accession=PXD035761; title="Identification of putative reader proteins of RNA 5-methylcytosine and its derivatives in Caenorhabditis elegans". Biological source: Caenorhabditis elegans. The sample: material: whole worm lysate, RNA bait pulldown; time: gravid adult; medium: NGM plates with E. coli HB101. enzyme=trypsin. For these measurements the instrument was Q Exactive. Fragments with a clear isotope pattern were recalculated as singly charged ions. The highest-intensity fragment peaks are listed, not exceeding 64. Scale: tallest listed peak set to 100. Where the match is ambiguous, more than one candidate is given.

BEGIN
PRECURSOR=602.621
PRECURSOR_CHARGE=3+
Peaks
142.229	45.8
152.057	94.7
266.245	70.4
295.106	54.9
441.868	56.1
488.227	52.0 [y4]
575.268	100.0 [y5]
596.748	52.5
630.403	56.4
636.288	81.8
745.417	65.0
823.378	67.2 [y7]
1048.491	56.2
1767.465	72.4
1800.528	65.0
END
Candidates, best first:
#1 SEDYYLLVTFSPDEK | about even, 60%
Measured neutral mass: 1804.841 Da